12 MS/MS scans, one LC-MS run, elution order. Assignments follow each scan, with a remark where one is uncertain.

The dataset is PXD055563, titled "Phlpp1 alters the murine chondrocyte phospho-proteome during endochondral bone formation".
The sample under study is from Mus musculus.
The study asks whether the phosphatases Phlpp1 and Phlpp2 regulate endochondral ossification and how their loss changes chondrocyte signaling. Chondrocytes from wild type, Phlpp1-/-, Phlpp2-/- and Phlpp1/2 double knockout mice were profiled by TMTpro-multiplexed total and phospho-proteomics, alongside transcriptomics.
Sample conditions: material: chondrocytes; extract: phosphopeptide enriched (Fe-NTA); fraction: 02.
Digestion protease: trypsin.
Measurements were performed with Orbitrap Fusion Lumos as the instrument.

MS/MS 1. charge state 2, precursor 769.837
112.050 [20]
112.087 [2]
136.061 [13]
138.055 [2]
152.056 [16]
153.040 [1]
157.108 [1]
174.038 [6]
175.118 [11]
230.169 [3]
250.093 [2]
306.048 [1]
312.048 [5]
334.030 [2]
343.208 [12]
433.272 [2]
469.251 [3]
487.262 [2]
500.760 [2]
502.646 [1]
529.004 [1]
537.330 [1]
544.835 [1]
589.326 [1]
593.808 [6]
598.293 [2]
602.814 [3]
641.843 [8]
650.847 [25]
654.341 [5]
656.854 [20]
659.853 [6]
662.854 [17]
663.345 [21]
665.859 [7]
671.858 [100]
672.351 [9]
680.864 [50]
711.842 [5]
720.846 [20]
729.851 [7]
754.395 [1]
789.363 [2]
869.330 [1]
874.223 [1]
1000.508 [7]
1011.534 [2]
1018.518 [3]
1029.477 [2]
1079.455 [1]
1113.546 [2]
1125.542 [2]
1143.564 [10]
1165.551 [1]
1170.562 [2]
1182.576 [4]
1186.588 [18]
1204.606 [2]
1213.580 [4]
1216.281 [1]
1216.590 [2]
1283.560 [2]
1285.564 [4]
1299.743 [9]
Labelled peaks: 720.846 (precursor-H3PO4++); 343.208 (y3+); 175.118 (y1+); 469.251 (y5-H3PO4+); 598.293 (y6-H3PO4+); 112.087 (imm(R-NH3)); 1029.477 (b7+); 433.272 (b2+); 157.108 (y1-H2O+); 1079.455 (y10-H3PO4+); 754.395 (y7-H3PO4+); 589.326 (b4-H3PO4+)
Best match: [TMTpro]-GASS[Phospho]REGS[Phospho]PAR
Probability correct: 0.50
Close rivals: [TMTpro]-GAS[Phospho]SREGS[Phospho]PAR (prob. 0.40)
These differ only in where the modification sits.
Precursor neutral mass: 1537.659 Da

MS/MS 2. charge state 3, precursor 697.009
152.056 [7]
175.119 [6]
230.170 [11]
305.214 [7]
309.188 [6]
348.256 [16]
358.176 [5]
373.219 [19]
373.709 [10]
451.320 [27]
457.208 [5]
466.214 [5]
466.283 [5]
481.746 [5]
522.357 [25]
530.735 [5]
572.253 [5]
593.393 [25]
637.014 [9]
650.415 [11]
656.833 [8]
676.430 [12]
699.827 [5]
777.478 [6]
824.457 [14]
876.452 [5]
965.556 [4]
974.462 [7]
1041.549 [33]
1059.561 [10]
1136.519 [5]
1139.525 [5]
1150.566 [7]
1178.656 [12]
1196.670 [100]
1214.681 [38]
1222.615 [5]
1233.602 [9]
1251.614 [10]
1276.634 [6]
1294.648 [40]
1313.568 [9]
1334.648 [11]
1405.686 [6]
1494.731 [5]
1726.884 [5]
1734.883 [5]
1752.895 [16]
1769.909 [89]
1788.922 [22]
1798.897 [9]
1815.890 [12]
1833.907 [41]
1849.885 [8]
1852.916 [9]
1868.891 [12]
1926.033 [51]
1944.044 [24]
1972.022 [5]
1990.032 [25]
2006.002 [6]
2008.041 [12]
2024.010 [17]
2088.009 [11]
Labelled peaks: 451.320 (y1+); 593.393 (y3+); 522.357 (y2+); 824.457 (y5-NH3+); 676.430 (y4-CH4SO+); 1251.614 (b9-H3PO4+); 373.709 (b4-H3PO4++); 305.214 (intact tag); 1150.566 (b8-H3PO4+); 777.478 (y5-CH4SO+); 309.188 (b3-H3PO4++); 457.208 (b5-H2O++); 699.827 (b10-H3PO4++); 572.253 (b7-H2O++); 466.214 (b5++); 358.176 (b3++); 530.735 (b6++); 481.746 (b6-H3PO4++); 965.556 (y7-CH4SO+)
Best match: [TMTpro]-SRS[Phospho]ESETSTM[Oxidation]AAK[TMTpro]
Probability correct: 0.65
Close rivals: [TMTpro]-S[Phospho]RSESETSTM[Oxidation]AAK[TMTpro] (prob. 0.30)
These differ only in where the modification sits.
Precursor neutral mass: 2088.005 Da

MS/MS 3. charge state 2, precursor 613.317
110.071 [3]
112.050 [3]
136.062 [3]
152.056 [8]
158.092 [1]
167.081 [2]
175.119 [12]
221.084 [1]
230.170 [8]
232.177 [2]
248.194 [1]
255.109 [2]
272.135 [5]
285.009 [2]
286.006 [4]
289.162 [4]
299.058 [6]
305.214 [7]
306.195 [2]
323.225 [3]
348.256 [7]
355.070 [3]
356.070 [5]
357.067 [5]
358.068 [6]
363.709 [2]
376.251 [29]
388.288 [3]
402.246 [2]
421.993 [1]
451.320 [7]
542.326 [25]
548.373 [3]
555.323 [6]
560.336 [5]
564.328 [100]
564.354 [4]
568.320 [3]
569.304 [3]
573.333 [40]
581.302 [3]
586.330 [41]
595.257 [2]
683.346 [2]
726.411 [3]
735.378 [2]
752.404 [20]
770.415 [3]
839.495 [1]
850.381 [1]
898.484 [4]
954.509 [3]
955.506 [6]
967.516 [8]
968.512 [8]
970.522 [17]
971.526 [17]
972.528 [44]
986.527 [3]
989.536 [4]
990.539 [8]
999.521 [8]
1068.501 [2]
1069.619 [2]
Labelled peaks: 564.328 (precursor-H3PO4++); 586.330 (y5+); 376.251 (b1+); 542.326 (b3-H3PO4+); 752.404 (y7-H3PO4+); 175.119 (y1+); 305.214 (intact tag); 348.256 (a1+); 272.135 (y2-NH3+); 289.162 (y2+); 569.304 (y5-NH3+); 568.320 (y5-H2O+); 726.411 (b5-H3PO4+); 402.246 (y3+); 839.495 (b6-H3PO4+); 158.092 (y1-NH3+); 850.381 (y7+)
Best match: [TMTpro]-APS[Phospho]PSINR
Probability correct: 0.99
Close rivals: none in contention
Elemental formula: C43[13C]7H86N13[15N]2O18P | Monoisotopic mass: 1224.6188 Da | Precursor neutral mass: 1224.619 Da | Stretches of unproven order: P2-S3, P4-S5

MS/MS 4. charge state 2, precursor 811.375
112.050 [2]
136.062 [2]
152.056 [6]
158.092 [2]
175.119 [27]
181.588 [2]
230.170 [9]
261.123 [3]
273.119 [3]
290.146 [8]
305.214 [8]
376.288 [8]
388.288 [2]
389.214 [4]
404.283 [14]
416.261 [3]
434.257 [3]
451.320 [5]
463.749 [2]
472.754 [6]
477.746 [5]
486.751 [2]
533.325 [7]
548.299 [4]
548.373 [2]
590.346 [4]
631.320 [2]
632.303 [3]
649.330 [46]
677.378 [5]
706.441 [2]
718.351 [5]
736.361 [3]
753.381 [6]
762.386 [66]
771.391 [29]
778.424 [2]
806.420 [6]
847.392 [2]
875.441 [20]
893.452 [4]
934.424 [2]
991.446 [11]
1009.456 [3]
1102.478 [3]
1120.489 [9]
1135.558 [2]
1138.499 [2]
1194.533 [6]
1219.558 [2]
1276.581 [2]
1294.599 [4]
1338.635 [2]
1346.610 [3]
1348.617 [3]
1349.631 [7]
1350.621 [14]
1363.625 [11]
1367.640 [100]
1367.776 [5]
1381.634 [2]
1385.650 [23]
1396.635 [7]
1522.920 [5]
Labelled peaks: 762.386 (precursor-H3PO4++); 649.330 (y5+); 175.119 (y1+); 875.441 (b6-H3PO4+); 404.283 (b1+); 991.446 (y9-H3PO4+); 1120.489 (y10-H3PO4+); 305.214 (intact tag); 376.288 (a1+); 290.146 (y2+); 533.325 (b2+); 806.420 (b5+); 677.378 (b4+); 718.351 (y6-H3PO4+); 590.346 (b3+); 389.214 (y3+); 273.119 (y2-NH3+); 261.123 (internal-PY); 632.303 (y5-NH3+); 631.320 (y5-H2O+); 934.424 (y8-H3PO4+); 1135.558 (b8-H3PO4+); 847.392 (y7-H3PO4+); 158.092 (y1-NH3+); 778.424 (a5+)
Best match: [TMTpro]-VEGSES[Phospho]PYVDR
Probability correct: 0.99
Close rivals: none in contention
Elemental formula: C60[13C]7H106N15[15N]2O27P | Monoisotopic mass: 1620.7357 Da | Precursor neutral mass: 1620.735 Da | Stretches of unproven order: P7-Y8

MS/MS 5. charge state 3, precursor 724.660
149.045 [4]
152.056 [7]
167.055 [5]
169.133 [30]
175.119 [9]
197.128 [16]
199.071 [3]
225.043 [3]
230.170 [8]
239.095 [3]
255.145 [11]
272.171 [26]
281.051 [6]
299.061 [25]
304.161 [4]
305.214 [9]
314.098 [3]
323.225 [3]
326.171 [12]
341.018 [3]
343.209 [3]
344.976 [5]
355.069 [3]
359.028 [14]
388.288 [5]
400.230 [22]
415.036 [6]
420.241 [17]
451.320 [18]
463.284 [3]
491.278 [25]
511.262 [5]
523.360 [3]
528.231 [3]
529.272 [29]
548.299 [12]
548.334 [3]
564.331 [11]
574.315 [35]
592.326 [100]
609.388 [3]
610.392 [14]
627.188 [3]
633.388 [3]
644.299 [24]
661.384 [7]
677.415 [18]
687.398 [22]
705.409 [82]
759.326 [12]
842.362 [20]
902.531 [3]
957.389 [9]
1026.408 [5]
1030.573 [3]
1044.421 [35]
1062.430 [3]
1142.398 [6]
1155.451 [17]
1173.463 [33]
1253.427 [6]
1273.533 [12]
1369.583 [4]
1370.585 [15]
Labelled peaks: 592.326 (b3+); 705.409 (b4+); 1044.421 (y10-H3PO4+); 574.315 (b3-H2O+); 1173.463 (y11-H3PO4+); 169.133 (internal-PV-CO); 529.272 (y5+); 272.171 (y2+); 491.278 (b2+); 644.299 (y6+); 400.230 (y4+); 687.398 (b4-H2O+); 842.362 (y8-H3PO4+); 677.415 (a4+); 420.241 (b1+); 197.128 (internal-PV); 326.171 (internal-PVE); 759.326 (y7+); 255.145 (y2-NH3+); 564.331 (a3+); 175.119 (y1+); 305.214 (intact tag); 957.389 (y9-H3PO4+); 1253.427 (y11-H2O+); 1142.398 (y10+); 511.262 (y5-H2O+); 1369.583 (y13-H3PO4+); 528.231 (internal-PVESD); 463.284 (a2+); 343.209 (y3+); 1030.573 (b7+)
Best match: [TMTpro]-DATIPVESDT[Phospho]DDEGAPR
Probability correct: 0.98
Close rivals: none in contention
Elemental formula: C80[13C]7H140N21[15N]2O39P | Monoisotopic mass: 2170.9592 Da | Precursor neutral mass: 2170.958 Da | Stretches of unproven order: P5-E7, S8-T10

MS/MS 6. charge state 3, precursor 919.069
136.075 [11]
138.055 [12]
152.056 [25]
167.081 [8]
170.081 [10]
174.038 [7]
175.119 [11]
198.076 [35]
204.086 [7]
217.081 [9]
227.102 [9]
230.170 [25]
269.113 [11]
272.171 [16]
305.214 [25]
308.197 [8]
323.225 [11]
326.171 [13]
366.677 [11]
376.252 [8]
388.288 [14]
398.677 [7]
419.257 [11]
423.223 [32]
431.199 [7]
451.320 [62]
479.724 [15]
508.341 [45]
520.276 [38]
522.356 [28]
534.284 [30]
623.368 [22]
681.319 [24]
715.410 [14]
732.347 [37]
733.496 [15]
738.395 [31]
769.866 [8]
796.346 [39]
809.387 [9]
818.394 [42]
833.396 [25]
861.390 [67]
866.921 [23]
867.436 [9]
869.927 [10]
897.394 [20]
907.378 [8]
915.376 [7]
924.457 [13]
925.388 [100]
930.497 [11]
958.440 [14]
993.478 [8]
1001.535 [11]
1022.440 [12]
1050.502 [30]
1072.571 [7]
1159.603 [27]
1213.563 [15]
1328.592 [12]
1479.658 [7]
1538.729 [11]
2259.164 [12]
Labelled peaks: 925.388 (b5+); 861.390 (b5-CH4SO+); 451.320 (y1+); 508.341 (y2+); 818.394 (y13-H3PO4++); 796.346 (b4+); 520.276 (internal-PPPLD); 732.347 (b4-CH4SO+); 423.223 (internal-PPLD); 738.395 (y4+); 534.284 (b2+); 1050.502 (y8-H3PO4+); 305.214 (intact tag); 681.319 (b3+); 866.921 (y14-H3PO4++); 623.368 (y3+); 897.394 (a5+); 1213.563 (y9-H3PO4+); 958.440 (b6-CH4SO+); 924.457 (y6+); 326.171 (internal-PLD); 1328.592 (y10-H3PO4+); 1022.440 (b6+); 419.257 (b1+); 1538.729 (y12-H3PO4+); 136.075 (imm(Y)); 867.436 (y5+); 227.102 (internal-EP); 993.478 (y7-H3PO4+); 907.378 (b5-H2O+); 308.197 (internal-PPL); 769.866 (y12-H3PO4++)
Best match: [TMTpro]-NDM[Oxidation]DEPPPLDYGS[Phospho]GEDDGK[TMTpro]
Probability correct: 0.99
Close rivals: none in contention
Elemental formula: C100[13C]14H174N23[15N]4O47PS | Monoisotopic mass: 2754.1865 Da | Precursor neutral mass: 2754.185 Da | Stretches of unproven order: P7-S13

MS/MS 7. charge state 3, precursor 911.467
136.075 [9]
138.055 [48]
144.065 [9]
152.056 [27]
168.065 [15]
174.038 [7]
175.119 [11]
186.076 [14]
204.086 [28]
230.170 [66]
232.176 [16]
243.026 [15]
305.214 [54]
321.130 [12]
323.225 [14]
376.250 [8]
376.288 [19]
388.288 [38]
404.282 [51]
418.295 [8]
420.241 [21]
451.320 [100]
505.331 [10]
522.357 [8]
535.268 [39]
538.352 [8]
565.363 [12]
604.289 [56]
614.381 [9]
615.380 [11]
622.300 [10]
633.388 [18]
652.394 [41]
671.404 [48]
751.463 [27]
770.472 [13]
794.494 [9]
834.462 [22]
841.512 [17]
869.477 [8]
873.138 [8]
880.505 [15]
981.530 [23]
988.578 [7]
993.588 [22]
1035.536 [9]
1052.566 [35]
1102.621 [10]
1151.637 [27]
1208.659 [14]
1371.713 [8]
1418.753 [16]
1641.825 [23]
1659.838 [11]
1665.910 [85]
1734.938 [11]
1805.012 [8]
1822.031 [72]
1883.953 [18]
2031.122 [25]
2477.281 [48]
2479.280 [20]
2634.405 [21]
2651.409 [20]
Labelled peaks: 451.320 (y1+); 604.289 (b3-H2O+); 305.214 (intact tag); 652.394 (y3+); 535.268 (b2+); 751.463 (y4+); 1641.825 (b9-H3PO4+); 993.588 (y6+); 420.241 (b1+); 1883.953 (b11-H3PO4+); 880.505 (y5+); 565.363 (y2+); 622.300 (b3+); 136.075 (imm(Y)); 1035.536 (b13-H3PO4++)
Best match: [TMTpro]-DDSPK[TMTpro]EYT[Phospho]DLEVSNK[TMTpro]
Probability correct: 0.70
Close rivals: [TMTpro]-DDS[Phospho]PK[TMTpro]EYTDLEVSNK[TMTpro] (prob. 0.25)
These differ only in where the modification sits.
Precursor neutral mass: 2731.379 Da

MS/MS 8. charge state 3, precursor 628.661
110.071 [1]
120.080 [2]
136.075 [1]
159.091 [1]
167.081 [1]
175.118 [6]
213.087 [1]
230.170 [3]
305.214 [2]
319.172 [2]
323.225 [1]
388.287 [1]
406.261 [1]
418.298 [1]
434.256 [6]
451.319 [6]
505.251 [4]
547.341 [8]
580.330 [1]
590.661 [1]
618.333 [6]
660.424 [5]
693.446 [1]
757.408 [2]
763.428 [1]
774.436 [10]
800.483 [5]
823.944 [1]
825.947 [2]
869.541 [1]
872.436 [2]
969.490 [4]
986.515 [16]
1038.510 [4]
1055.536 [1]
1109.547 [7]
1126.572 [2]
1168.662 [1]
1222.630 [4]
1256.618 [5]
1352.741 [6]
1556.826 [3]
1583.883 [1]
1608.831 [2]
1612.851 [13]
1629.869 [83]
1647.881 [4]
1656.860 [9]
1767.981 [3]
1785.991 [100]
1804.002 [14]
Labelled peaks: 986.515 (y8+); 774.436 (y6+); 547.341 (b2+); 1352.741 (y12-H3PO4+); 434.256 (b1+); 175.118 (y1+); 618.333 (y5+); 660.424 (b3+); 800.483 (b5-H3PO4+); 505.251 (y4+); 969.490 (y8-NH3+); 305.214 (intact tag); 757.408 (y6-NH3+); 1126.572 (y10-H3PO4+); 872.436 (y7-NH3+); 319.172 (y3+); 1055.536 (y9-H3PO4+); 406.261 (a1+); 159.091 (imm(W)); 1168.662 (b8-H3PO4+)
Best match: [TMTpro]-EILAS[Phospho]PDRLWGSR
Probability correct: 0.99
Close rivals: none in contention
Elemental formula: C74[13C]7H132N21[15N]2O26P | Monoisotopic mass: 1882.9627 Da | Precursor neutral mass: 1882.961 Da | Stretches of unproven order: A4-S5, P6-D7, G11-S12

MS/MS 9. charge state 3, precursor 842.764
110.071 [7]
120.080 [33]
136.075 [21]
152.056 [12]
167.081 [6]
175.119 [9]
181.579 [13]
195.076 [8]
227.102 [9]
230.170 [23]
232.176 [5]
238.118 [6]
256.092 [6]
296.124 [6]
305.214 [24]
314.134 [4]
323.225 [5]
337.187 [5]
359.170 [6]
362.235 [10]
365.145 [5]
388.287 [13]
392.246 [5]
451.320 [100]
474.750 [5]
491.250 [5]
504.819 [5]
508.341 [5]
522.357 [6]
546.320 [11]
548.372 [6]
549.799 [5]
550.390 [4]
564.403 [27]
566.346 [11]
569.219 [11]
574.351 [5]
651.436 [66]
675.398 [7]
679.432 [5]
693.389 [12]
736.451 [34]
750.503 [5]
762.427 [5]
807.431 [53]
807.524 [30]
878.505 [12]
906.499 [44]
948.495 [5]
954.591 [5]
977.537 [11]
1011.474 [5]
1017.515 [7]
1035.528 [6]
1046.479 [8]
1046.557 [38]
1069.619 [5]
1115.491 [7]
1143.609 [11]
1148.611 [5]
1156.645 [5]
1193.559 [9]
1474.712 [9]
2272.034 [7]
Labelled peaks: 451.320 (y1+); 651.436 (y3+); 807.431 (b5+); 906.499 (b6+); 1046.557 (b8-H3PO4+); 120.080 (imm(F)); 807.524 (y5+); 564.403 (y2+); 305.214 (intact tag); 693.389 (b4+); 878.505 (a6+); 546.320 (b3+); 1143.609 (b9-H3PO4+); 977.537 (b7+); 362.235 (b1+); 1474.712 (b12-H3PO4+); 227.102 (internal-PE); 296.124 (internal-PES-H2O); 954.591 (y6+); 750.503 (y4+); 1156.645 (y8+); 1069.619 (y7+); 314.134 (internal-PES)
Best match: [TMTpro]-GPSFNVAS[Phospho]PESDFGVSLK[TMTpro]
Probability correct: 0.99
Close rivals: none in contention
Elemental formula: C98[13C]14H175N22[15N]4O37P | Monoisotopic mass: 2525.2700 Da | Precursor neutral mass: 2525.270 Da | Stretches of unproven order: P2-S3, S8-E10

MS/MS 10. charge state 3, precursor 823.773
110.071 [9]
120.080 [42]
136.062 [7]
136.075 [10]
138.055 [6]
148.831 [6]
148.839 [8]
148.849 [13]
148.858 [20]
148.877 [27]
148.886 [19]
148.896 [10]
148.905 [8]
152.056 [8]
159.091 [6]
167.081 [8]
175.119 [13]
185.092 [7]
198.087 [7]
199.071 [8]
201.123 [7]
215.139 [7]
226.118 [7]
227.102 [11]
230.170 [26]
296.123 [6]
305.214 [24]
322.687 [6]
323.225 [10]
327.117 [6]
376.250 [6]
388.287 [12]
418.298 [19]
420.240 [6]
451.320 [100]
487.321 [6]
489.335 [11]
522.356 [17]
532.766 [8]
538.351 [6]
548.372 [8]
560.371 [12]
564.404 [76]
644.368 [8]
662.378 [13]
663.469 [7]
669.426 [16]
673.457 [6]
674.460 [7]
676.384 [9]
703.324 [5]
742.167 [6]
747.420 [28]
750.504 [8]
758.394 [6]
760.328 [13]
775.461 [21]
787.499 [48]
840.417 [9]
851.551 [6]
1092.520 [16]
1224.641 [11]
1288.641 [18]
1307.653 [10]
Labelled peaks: 451.320 (y1+); 564.404 (y2+); 747.420 (b4+); 305.214 (intact tag); 418.298 (b1+); 1092.520 (b7-H3PO4+); 676.384 (b3+); 750.504 (y4+); 663.469 (y3+); 851.551 (y5+)
Best match: [TMTpro]-LEEAM[Oxidation]S[Phospho]ELTLTTSVLK[TMTpro]
Probability correct: 0.70
Close rivals: [TMTpro]-LEEAM[Oxidation]SELT[Phospho]LTTSVLK[TMTpro] (prob. 0.20); [TMTpro]-LEEAM[Oxidation]SELTLT[Phospho]TSVLK[TMTpro] (prob. 0.10)
These differ only in where the modification sits.
Precursor neutral mass: 2468.297 Da

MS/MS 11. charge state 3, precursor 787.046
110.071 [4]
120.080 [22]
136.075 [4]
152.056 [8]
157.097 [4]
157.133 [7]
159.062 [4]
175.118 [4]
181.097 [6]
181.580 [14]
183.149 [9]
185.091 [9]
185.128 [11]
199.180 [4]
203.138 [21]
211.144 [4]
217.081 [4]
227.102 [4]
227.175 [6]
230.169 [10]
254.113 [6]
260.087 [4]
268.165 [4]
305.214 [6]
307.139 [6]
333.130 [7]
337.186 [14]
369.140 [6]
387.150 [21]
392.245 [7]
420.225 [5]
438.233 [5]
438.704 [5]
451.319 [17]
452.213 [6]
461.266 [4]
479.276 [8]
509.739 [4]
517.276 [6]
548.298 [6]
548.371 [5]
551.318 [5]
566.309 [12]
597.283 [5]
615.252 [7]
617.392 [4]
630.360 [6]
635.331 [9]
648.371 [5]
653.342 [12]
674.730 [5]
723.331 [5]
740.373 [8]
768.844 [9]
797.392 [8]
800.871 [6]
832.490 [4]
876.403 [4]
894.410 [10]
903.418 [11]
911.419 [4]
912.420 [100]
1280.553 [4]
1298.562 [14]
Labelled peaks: 912.420 (b7+); 203.138 (y2+); 387.150 (internal-DPSS); 1298.562 (b11+); 653.342 (b4+); 566.309 (b3+); 185.128 (y2-H2O+); 894.410 (b7-H2O+); 635.331 (b4-H2O+); 479.276 (b2+); 740.373 (b5+); 797.392 (b6+); 392.245 (b1+); 548.298 (b3-H2O+); 305.214 (intact tag); 597.283 (internal-PSSDPL); 260.087 (internal-SGD); 1280.553 (b11-H2O+); 461.266 (b2-H2O+); 268.165 (internal-PLG)
Best match: [TMTpro]-SSSSSGDPSSDPLGS[Phospho]PTLLAL
Probability correct: 0.80
Close rivals: [TMTpro]-SSSSSGDPSSDPLGSPT[Phospho]LLAL (prob. 0.10)
These differ only in where the modification sits.
Precursor neutral mass: 2358.116 Da

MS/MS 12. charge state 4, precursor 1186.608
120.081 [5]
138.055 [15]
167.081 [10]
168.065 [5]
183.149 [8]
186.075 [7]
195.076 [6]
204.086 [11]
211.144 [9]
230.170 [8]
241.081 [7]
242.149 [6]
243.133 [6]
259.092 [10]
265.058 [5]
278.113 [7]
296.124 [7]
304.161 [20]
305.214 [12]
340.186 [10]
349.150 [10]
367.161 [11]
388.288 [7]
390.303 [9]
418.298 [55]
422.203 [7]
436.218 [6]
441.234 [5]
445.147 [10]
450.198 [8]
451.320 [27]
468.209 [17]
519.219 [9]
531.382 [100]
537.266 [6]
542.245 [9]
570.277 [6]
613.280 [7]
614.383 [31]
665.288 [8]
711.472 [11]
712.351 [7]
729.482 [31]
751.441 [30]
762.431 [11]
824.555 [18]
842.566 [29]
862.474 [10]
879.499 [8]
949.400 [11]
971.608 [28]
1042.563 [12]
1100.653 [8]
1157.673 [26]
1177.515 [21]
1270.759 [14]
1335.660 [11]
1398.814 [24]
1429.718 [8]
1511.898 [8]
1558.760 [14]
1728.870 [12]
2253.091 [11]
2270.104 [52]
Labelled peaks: 531.382 (b2+); 418.298 (b1+); 2270.104 (y16+); 729.482 (b4+); 614.383 (y2+); 751.441 (y3+); 842.566 (b5+); 971.608 (b6+); 451.320 (y1+); 1157.673 (b8+); 1398.814 (b10+); 824.555 (b5-H2O+); 1270.759 (b9+); 1558.760 (y9+); 1042.563 (y5+); 305.214 (intact tag); 1728.870 (y11+); 2253.091 (y16-NH3+); 711.472 (b4-H2O+); 340.186 (internal-PLE); 862.474 (y4-NH3+); 259.092 (internal-EE); 390.303 (a1+); 211.144 (internal-IP); 542.245 (internal-PLESD); 1429.718 (y8+); 1100.653 (b7+); 183.149 (internal-IP-CO); 1511.898 (b11+); 879.499 (y4+); 278.113 (internal-NY); 613.280 (internal-PLESDA); 241.081 (internal-EE-H2O); 242.149 (internal-LQ); 243.133 (internal-LE); 570.277 (internal-PTLEE); 441.234 (internal-PTLE); 265.058 (internal-PS[Phospho])
Best match: [TMTpro]-IIPTLEEGLQLPS[Phospho]PTATSQLPLESDAVEC[Carbamidomethyl]LNYQHYK[TMTpro]
Probability correct: 0.65
Close rivals: [TMTpro]-IIPTLEEGLQLPSPTATS[Phospho]QLPLESDAVEC[Carbamidomethyl]LNYQHYK[TMTpro] (prob. 0.15); [TMTpro]-IIPTLEEGLQLPSPT[Phospho]ATSQLPLESDAVEC[Carbamidomethyl]LNYQHYK[TMTpro] (prob. 0.10); [TMTpro]-IIPTLEEGLQLPSPTAT[Phospho]SQLPLESDAVEC[Carbamidomethyl]LNYQHYK[TMTpro] (prob. 0.05)
These differ only in where the modification sits.
Precursor neutral mass: 4742.403 Da